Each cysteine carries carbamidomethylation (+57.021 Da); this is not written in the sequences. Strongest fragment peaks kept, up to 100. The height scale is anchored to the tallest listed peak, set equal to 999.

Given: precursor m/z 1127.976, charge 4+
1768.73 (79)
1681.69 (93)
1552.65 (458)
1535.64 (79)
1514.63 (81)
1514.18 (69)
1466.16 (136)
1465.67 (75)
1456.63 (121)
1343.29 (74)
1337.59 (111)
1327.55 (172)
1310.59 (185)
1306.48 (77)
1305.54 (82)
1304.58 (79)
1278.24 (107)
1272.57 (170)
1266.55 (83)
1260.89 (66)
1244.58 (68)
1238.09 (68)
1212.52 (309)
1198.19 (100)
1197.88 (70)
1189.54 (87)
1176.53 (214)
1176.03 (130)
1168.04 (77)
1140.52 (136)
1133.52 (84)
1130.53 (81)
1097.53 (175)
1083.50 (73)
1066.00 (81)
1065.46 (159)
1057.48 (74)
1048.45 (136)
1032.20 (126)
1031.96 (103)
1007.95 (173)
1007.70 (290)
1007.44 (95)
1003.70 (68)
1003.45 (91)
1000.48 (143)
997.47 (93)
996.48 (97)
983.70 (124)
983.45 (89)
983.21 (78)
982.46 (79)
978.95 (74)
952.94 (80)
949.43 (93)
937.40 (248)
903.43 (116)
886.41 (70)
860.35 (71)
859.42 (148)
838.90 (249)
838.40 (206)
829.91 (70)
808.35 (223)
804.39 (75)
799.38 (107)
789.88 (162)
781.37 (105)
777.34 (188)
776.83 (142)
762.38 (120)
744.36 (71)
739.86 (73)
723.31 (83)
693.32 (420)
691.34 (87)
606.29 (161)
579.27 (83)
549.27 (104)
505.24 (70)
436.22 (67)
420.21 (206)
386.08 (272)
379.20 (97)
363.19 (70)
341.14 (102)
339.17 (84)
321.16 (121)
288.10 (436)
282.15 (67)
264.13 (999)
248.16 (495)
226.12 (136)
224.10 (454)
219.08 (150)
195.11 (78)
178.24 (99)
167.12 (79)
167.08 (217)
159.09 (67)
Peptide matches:
* M(ox)AS(ph)PPPSGPPSAAHTPFHQS(ph)PVEEKSEPQDFQEDSWGDTK: 0.45
* M(ox)AS(ph)PPPSGPPSAAHT(ph)PFHQSPVEEKSEPQDFQEDSWGDTK: 0.30
* M(ox)AS(ph)PPPSGPPS(ph)AAHTPFHQSPVEEKSEPQDFQEDSWGDTK: 0.10
The fragments leave the site open.
Source protein: Microtubule-associated protein 1A (Map1a, Q9QYR6)
Position in protein: 989-1028
Organism: Mus musculus
Neutral mass: 4507.875 Da
What each peak is (top candidate): 264.13 int. PPS-H2O | 248.16 y2 | 1552.65 y13 | 288.10 b3-H3PO4 | 693.32 y6 | 1212.52 y10 | 386.08 b3 | 937.40 y8 | 808.35 y7 | 1176.53 y20(2+)+i | 420.21 y4 | 1310.59 y35(3+) | 1327.55 y11 | 606.29 y5 | 1065.46 y9 | 219.08 b2 | 776.83 y13(2+) | 1176.03 y20(2+) | 1456.63 y24-H2O(2+) | 341.14 int. PQD | 379.20 int. PPPS | 1681.69 y14 | 339.17 int. PPSG | 723.31 b8-H3PO4 | 579.27 b6-H3PO4 | 1535.64 y13-NH3 | 1768.73 y15 | 363.19 y3 | 436.22 int. PPPSG | 159.09 imm W | 282.15 int. PPS

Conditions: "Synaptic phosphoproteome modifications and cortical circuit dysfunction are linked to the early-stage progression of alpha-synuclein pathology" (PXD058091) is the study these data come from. Organism: Mus musculus. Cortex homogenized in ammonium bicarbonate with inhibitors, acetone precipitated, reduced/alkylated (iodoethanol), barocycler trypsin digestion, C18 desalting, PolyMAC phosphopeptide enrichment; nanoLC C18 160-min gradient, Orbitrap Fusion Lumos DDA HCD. The sample: strain: C57; material: sensorimotor cortex homogenate; treatment: monomeric alpha-synuclein (control); time: 3 months post-injection; extract: phosphopeptide enrichment (PolyMAC). The enzyme used for digestion was trypsin. Spectra were acquired by HCD fragmentation; the instrument was Orbitrap Fusion Lumos.